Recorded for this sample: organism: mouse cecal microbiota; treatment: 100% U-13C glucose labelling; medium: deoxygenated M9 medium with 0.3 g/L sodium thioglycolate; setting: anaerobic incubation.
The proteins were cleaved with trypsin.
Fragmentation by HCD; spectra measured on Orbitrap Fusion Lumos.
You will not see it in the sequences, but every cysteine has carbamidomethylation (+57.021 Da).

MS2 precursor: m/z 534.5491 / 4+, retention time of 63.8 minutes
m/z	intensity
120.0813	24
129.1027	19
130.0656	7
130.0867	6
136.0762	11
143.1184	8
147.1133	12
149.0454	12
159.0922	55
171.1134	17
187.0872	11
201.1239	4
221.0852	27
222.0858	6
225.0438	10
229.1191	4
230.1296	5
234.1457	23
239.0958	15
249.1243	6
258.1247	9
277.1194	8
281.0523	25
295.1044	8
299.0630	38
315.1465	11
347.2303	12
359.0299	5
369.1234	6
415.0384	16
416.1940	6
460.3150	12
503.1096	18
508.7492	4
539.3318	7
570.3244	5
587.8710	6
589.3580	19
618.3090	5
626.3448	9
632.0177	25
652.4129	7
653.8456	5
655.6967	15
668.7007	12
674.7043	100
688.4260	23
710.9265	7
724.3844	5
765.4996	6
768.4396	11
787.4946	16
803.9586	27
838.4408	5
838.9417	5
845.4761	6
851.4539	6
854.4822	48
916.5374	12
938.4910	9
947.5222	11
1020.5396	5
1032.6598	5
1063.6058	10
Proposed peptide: IGAWTADKTKFEVVEILSK, probability 99%
PTMs: none
Theoretical neutral mass: 2134.1674 Da
Precursor error: -0.1 ppm
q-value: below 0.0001
Measured neutral mass: 2134.167 Da
Residues whose order the peaks leave open: K8-K10
Annotation: 674.70 = y18^3+ | 159.09 = imm. W | 854.48 = y15^2+ | 803.96 = y14^2+ | 632.02 = y16^3+ | 120.08 = imm. F | 688.43 = y6 | 234.15 = y2 | 129.10 = y1-H2O | 589.36 = y5 | 171.11 = b2 | 787.49 = y7 | 655.70 = y17^3+ | 460.32 = y4 | 347.23 = y3 | 916.54 = y8 | 147.11 = y1 | 947.52 = y16^2+ | 315.15 = GAW internal | 768.44 = y13^2+ | 1063.61 = y9 | 258.12 = AW internal | 143.12 = a2 | 277.12 = FE internal | 710.93 = y12^2+ | 416.19 = GAWT internal | 845.48 = y15-H2O^2+ | 130.09 = y1-NH3 | 249.12 = FE-CO internal | 838.94 = b15^2+ 13C | 230.13 = AW-CO internal | 724.38 = b13^2+ | 838.44 = b15^2+ | 229.12 = EV internal | 201.12 = LS internal